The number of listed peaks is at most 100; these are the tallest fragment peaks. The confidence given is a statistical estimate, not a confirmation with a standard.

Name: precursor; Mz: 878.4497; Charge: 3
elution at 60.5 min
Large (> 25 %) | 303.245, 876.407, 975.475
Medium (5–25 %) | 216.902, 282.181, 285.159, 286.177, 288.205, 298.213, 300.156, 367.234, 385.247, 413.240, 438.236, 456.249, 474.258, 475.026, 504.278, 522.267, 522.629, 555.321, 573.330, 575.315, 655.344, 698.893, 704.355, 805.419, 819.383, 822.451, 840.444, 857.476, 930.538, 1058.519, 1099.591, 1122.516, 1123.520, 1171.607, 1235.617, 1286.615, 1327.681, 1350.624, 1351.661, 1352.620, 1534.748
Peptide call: STTK[+56.0262]VGNIEIK[+56.0262]DLM[+15.9949]VGDEASELR
Est. probability: 90%
Not ruled out: none found
PTMs: propionylation on K4, propionylation on K11 and oxidation on M14
Elemental formula: C111H189N29O42S
Theoretical neutral mass: 2632.3266 Da
Cleavages seen: 14 of 22
From protein: Actin-related protein 2 (ACTR2, P61160)
Location: 43-65
Precursor neutral mass: 2632.327 Da
Residues the ladder does not order: S1-K4, G6-I8, E9-I10, S20-E21, L22-R23
Labelled peaks:
286.177,TK[+56.0262] internal
288.205,y2
298.213,IK[+56.0262] internal
300.156,K[+56.0262]D internal
367.234,TK[+56.0262]V-H2O internal
385.247,TK[+56.0262]V internal
413.240,IK[+56.0262]D internal
456.249,b4-H2O
474.258,b4
504.278,y4
555.321,b5-H2O
573.330,b5
575.315,y5
704.355,y6
819.383,y7
840.444,b8-NH3
857.476,b8
876.407,y8
975.475,y9
1058.519,y10-CH4SO
1099.591,b10
1122.516,y10
1123.520,y10 iso1
1235.617,y11
1350.624,y12
1534.748,y13

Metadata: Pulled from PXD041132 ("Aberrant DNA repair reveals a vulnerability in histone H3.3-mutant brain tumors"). Material from Homo sapiens was analysed. The protease here was trypsin. Which instrument and fragmentation? Q Exactive HF and HCD.